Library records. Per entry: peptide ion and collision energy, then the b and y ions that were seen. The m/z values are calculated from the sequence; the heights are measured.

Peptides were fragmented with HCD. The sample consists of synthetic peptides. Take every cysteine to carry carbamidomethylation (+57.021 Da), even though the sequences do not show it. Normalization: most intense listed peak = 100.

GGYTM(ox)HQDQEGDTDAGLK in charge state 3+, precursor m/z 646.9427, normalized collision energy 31
115.0502|8 (b2)
147.1128|17 (y1)
159.1128|5 (y3++)
260.1969|7 (y2)
278.1135|12 (b3)
317.2183|16 (y3)
379.1612|9 (b4)
388.2554|38 (y4)
453.6742|18 (b8++)
503.2824|12 (y5)
517.7034|10 (b9++)
582.2247|6 (b10++)
604.3301|28 (y6)
663.2555|4 (b6)
707.3157|19 (y13++)
719.3570|26 (y7)
776.3785|100 (y8)
780.8334|14 (y14++)
791.3141|8 (b7)
831.3572|26 (y15++)
905.4211|44 (y9)
912.8889|4 (y16++)
1033.4796|5 (y10)
1148.5066|8 (y11)

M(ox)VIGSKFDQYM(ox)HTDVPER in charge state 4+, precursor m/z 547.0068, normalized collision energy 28
175.1190|4 (y1)
201.1108|1 (y3++)
247.1111|16 (b2)
358.6823|1 (y6++)
360.1952|8 (b3)
401.2143|12 (y3)
427.2118|4 (y7++)
447.7231|1 (b8++)
490.5566|1 (b12+++)
500.2827|8 (y4)
500.7295|2 (y8++)
504.2487|2 (b5)
518.5612|1 (y12+++)
524.2391|1 (b13+++)
561.2595|2 (y13+++)
582.2611|6 (y9++)
590.2701|5 (y14+++)
609.2773|58 (y15+++)
615.3097|10 (y5)
632.3436|1 (b6)
646.2904|5 (y10++)
646.9720|100 (y16+++)
679.9948|12 (y17+++)
703.8039|7 (y11++)
716.3574|8 (y6)
777.3381|8 (y12++)
841.3856|1 (y13++)
843.3685|1 (b14++)
853.4163|3 (y7)
884.9016|1 (y14++)
892.9028|1 (b15++)
913.4124|4 (y15++)
1000.4517|1 (y8)

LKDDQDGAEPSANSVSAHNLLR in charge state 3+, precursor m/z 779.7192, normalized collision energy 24
175.1190|19 (y1)
242.1863|31 (b2)
326.6981|9 (y5++)
357.2133|11 (b3)
405.7327|28 (y7++)
455.2669|8 (y8++)
472.2402|14 (b4)
515.3300|17 (y4)
555.8044|17 (y10++)
600.2988|8 (b5)
652.3889|28 (y5)
671.2995|7 (b13++)
683.3653|100 (y13++)
714.8155|21 (b14++)
715.3257|35 (b6)
723.4260|22 (y6)
747.8866|26 (y14++)
764.3497|12 (b15++)
783.4052|13 (y15++)
810.4581|89 (y7)
811.9159|49 (y16++)
843.3843|23 (b8)
869.4294|21 (y17++)
909.5265|18 (y8)
933.4587|29 (y18++)
972.4269|41 (b9)
990.9721|15 (y19++)
996.5585|19 (y9)
1048.4856|84 (y20++)
1082.0193|13 (b21++)
1110.6014|17 (y10)
1156.5117|9 (b11)
1227.5488|13 (b12)
1365.7234|14 (y13)

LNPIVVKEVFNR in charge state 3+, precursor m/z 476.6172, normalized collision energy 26
175.1190|1 (y1)
218.6188|1 (y3++)
228.1343|20 (b2)
289.1619|1 (y2)
325.1870|1 (b3)
396.7218|3 (y6++)
436.2303|6 (y3)
446.2560|4 (y7++)
495.7902|16 (y8++)
535.2987|5 (y4)
552.3322|9 (y9++)
600.8586|100 (y10++)
657.8801|11 (y11++)
664.3413|9 (y5)
792.4363|10 (y6)
891.5047|9 (y7)
990.5731|8 (y8)
1103.6571|1 (y9)

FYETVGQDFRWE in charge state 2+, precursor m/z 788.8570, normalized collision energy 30
148.0604|1 (y1)
311.1390|48 (b2)
334.1397|5 (y2)
440.1816|15 (b3)
469.2118|1 (y7++)
490.2408|10 (y3)
518.7460|1 (y8++)
541.2293|9 (b4)
622.2908|4 (b10++)
637.3093|52 (y4)
640.2977|1 (b5)
697.3192|1 (b6)
752.3362|16 (y5)
880.3948|9 (y6)
937.4163|100 (y7)
1036.4846|29 (y8)
1137.5323|36 (y9)
1243.5742|3 (b10)
1266.5750|28 (y10)
1429.6383|3 (y11)
1429.6536|3 (b11)

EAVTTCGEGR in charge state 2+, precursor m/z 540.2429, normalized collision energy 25
201.0870|40 (b2)
232.1404|9 (y2)
300.1554|19 (b3)
340.1451|7 (y6++)
361.1830|5 (y3)
390.6689|30 (y7++)
401.2031|7 (b4)
418.2045|23 (y4)
440.2031|29 (y8++)
502.2508|3 (b5)
578.2351|51 (y5)
679.2828|64 (y6)
780.3305|100 (y7)
879.3989|25 (y8)

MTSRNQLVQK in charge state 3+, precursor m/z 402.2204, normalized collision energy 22
147.1128|3 (y1)
187.6235|1 (y3++)
233.0954|5 (b2)
238.6179|1 (b4++)
244.1656|1 (y4++)
275.1714|2 (y2)
295.6394|1 (b5++)
308.1949|1 (y5++)
359.6687|2 (b6++)
374.2398|5 (y3)
416.2107|1 (b7++)
443.2669|1 (y7++)
465.7449|1 (b8++)
486.7829|44 (y8++)
537.3067|100 (y9++)
590.2715|1 (b5)
615.3824|1 (y5)
718.3301|1 (b6)
729.4254|1 (y6)
831.4141|1 (b7)
930.4825|1 (b8)

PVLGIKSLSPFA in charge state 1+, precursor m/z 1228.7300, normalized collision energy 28
197.1284|4 (b2)
310.2125|6 (b3)
367.2340|23 (b4)
480.3181|24 (b5)
608.4130|23 (b6)
695.4450|20 (b7)
749.4192|17 (y7)
808.5291|38 (b8)
895.5612|100 (b9)
919.5247|5 (y9)
1032.6088|10 (y10)
1139.6823|10 (b11)

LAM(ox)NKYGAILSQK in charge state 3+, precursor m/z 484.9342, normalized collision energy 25
147.1128|13 (y1)
185.1284|31 (b2)
238.1474|3 (y4++)
275.1714|3 (y2)
294.6894|10 (y5++)
332.1638|4 (b3)
362.2034|18 (y3)
369.1862|3 (b6++)
433.2155|9 (b8++)
475.2875|37 (y4)
489.7575|6 (b9++)
561.3193|19 (y10++)
574.3018|6 (b5)
588.3715|12 (y5)
634.8370|100 (y11++)
670.3556|98 (y12++)
716.4301|16 (y7)
794.3865|6 (b7)
865.4236|14 (b8)
879.4935|8 (y8)

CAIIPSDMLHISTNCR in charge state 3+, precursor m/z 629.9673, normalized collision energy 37
175.1190|48 (y1)
232.0750|100 (b2)
345.1591|89 (b3)
444.2112|19 (y7++)
637.2722|72 (y5)
667.3030|9 (y11++)
715.8294|32 (y12++)
750.3563|66 (y6)
887.4152|83 (y7)
1000.4993|43 (y8)
1131.5398|7 (y9)
1430.6515|5 (y12)

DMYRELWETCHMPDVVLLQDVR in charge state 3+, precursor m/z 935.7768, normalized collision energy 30
175.1190|9 (y1)
274.1874|38 (y2)
389.2143|4 (y3)
517.2729|4 (y4)
562.2475|4 (b8++)
566.2391|2 (b4)
577.3324|4 (y10++)
612.7713|5 (b9++)
630.3569|4 (y5)
743.4410|8 (y6)
761.3161|43 (b11++)
808.3658|5 (b6)
826.8364|22 (b12++)
842.5094|6 (y7)
932.8762|9 (b14++)
941.5778|9 (y8)
982.4104|4 (b15++)
994.4451|6 (b7)
1031.9446|4 (b16++)
1056.6047|5 (y9)
1088.4867|2 (b17++)
1123.4877|10 (b8)
1153.6576|100 (y10)
1224.5354|6 (b9)
1266.5714|4 (b20++)
1284.6980|14 (y11)
1384.5660|21 (b10)
1521.6250|3 (b11)
1652.6654|4 (b12)

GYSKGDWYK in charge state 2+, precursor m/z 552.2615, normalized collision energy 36
147.1128|85 (y1)
221.0921|42 (b2)
308.1241|8 (b3)
310.1761|58 (y2)
398.7030|9 (y6++)
436.2191|3 (b4)
442.2191|27 (y7++)
493.2405|6 (b5)
496.2554|47 (y3)
523.7507|6 (y8++)
608.2675|26 (b6)
611.2824|11 (y4)
668.3038|100 (y5)
794.3468|16 (b7)
796.3988|32 (y6)
883.4308|81 (y7)
957.4101|2 (b8)

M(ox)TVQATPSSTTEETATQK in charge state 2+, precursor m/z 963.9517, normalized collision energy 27
249.0903|16 (b2)
275.1714|1 (y2)
348.1588|19 (b3)
376.2191|4 (y3)
447.2562|2 (y4)
476.2173|13 (b4)
547.2545|14 (b5)
548.3038|4 (y5)
640.3043|1 (y12++)
648.3021|18 (b6)
677.3464|3 (y6)
790.3759|3 (y15++)
806.3890|1 (y7)
839.9102|4 (y16++)
907.4367|4 (y8)
1008.4844|4 (y9)
1095.5165|3 (y10)
1182.5485|3 (y11)
1279.6012|100 (y12)
1380.6489|29 (y13)
1451.6860|18 (y14)
1579.7446|13 (y15)
1678.8130|1 (y16)

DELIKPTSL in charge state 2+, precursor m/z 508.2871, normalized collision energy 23
132.1019|14 (y1)
219.1339|13 (y2)
245.0768|100 (b2)
329.7103|1 (y6++)
358.1609|56 (b3)
386.2524|15 (y7++)
399.2238|1 (b7++)
417.2344|23 (y4)
442.7398|1 (b8++)
450.7737|1 (y8++)
471.2449|17 (b4)
545.3293|68 (y5)
599.3399|1 (b5)
658.4134|79 (y6)
771.4974|73 (y7)
797.4404|11 (b7)
884.4724|17 (b8)